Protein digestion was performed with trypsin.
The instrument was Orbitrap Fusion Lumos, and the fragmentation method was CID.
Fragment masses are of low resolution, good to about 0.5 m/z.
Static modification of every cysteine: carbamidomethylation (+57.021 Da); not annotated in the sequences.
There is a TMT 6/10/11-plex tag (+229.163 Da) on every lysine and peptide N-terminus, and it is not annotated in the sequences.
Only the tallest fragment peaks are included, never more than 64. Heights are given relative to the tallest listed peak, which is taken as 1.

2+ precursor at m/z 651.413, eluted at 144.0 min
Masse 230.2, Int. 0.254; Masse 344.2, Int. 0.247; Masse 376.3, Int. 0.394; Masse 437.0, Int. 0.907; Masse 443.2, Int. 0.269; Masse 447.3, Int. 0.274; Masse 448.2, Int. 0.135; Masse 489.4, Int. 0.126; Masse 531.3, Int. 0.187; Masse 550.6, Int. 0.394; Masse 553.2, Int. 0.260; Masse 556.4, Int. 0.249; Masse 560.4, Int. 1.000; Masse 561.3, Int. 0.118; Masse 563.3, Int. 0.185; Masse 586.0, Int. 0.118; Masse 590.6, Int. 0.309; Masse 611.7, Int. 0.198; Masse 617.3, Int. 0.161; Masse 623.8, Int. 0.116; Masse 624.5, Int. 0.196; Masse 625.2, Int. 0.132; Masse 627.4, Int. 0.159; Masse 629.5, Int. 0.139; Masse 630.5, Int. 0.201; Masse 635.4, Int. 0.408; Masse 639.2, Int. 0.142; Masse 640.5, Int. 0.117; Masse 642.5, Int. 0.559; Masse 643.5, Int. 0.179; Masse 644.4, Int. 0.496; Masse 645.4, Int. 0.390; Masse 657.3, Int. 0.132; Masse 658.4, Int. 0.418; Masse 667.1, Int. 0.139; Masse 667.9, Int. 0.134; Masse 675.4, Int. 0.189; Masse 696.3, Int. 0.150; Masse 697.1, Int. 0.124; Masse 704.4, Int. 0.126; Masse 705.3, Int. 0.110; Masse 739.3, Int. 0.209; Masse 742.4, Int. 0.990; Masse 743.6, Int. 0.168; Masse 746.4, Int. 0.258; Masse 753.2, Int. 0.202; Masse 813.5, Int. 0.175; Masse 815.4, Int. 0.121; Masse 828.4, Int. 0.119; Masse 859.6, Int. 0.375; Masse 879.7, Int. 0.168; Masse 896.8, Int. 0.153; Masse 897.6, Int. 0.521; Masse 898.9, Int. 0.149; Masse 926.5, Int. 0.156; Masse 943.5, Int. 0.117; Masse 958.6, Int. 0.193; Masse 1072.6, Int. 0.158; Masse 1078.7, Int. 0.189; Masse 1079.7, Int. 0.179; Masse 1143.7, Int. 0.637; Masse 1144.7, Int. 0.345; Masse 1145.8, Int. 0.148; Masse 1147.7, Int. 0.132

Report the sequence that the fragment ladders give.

Taking the precursor at m/z 651.413 with its charge of 2+, we get a neutral mass of 1300.811 Da.

y series, C-terminal end first, starting from the mass of water plus a proton (19.018):
y1 376.3: +357.3 = K(+229.16)
y2 489.4: +113.1 = L/I
y3 560.4: +71.0 = A
y4 675.4: +115.0 = D
y5 746.4: +71.0 = A
y6 859.6: +113.2 = L/I
y7 958.6: +99.0 = V
Delta (MH+ - last y): 343.2 = N with the terminal +229.16

The b-ion series, read from the N-terminus, with a start of 1.007 (one proton):
b1 344.2: +343.2 = N with the terminal +229.16
b2 443.2: +99.0 = V
b3 556.4: +113.2 = L/I
b4 627.4: +71.0 = A
b5 742.4: +115.0 = D
b6 813.5: +71.1 = A
b7 926.5: +113.0 = L/I
(MH+ - H2O) less the final b ion: 357.3 = K(+229.16)

Peptide match NVLADALK; calc. mass 1300.812 Da. These steps cannot tell L from I.

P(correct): 0.99
Annotated peaks: b1+ (344.2); y1+ (376.3); b2+ (443.2); y2+ (489.4); b3+ (556.4); y3+ (560.4); y3+ 13C (561.3); b4+ (627.4); p-H2O++ (642.5); y4+ (675.4); b5+ (742.4); b5+ 13C (743.6); y5+ (746.4); b6+ (813.5); y6+ (859.6); b7+ (926.5); y7+ (958.6)